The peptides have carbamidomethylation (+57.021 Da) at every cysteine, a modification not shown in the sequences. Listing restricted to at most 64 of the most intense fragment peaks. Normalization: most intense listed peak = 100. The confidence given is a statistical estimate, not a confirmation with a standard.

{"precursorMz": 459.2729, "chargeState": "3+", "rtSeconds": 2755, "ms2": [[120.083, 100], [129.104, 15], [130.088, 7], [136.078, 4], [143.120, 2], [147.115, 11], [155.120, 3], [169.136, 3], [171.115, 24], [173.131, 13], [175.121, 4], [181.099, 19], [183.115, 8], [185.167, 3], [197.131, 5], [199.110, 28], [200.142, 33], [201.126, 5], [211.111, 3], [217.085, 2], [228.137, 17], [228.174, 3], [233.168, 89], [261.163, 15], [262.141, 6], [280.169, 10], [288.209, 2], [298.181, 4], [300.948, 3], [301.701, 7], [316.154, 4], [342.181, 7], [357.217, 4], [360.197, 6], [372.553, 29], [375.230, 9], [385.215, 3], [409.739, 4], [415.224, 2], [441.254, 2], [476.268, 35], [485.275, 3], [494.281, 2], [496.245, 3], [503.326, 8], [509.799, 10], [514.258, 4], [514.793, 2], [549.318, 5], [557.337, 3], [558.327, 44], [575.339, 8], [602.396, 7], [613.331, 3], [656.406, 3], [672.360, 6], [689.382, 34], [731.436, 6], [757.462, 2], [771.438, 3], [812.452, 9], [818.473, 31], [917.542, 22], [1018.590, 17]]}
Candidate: FLPTVSEVKLDK
How sure: 0.99
Modifications: none
Molecular formula: C64H106N14O19
Precursor error: +15.2 ppm
Share of listed intensity explained: 68%
Backbone bonds with an ion: 10 of 11
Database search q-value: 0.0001
Protein: PTS system mannose/fructose/sorbose family transporter subunit IID (RAK27_14625, A0AAW9JX63)
Taxon: Carnobacterium maltaromaticum
Peaks accounted for: {"120.08": "F immonium", "233.17": "a2", "818.47": "y7", "372.55": "y10³⁺", "199.11": "internal PT", "171.12": "internal PT-CO", "917.54": "y8", "181.10": "internal PT-H2O", "1018.59": "y9", "261.16": "b2", "129.10": "y1-H2O", "173.13": "internal TV-CO", "147.12": "y1", "280.17": "internal PTV-H2O", "509.80": "y9²⁺", "375.23": "y3", "503.33": "y4", "183.12": "internal TV-H2O", "301.70": "y5²⁺", "130.09": "y1-NH3", "602.40": "y5", "731.44": "y6", "262.14": "y2", "201.13": "internal TV", "549.32": "b10-NH3²⁺", "316.15": "internal VSE", "514.26": "internal PTVSE", "409.74": "y7²⁺", "357.22": "y3-H2O", "298.18": "internal PTV", "385.22": "internal PTVS", "613.33": "internal PTVSEV", "228.17": "internal VK", "415.22": "internal VSEV", "217.09": "internal SE", "441.25": "b4-H2O"}

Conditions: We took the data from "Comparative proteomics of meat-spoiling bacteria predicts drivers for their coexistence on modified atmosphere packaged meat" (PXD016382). Conditions of this sample: material: bacterial cells; medium: meat simulation medium; time: exponential growth phase. Protease: trypsin. The peptide ions were fragmented by HCD; the mass spectrometer was Q Exactive HF-X.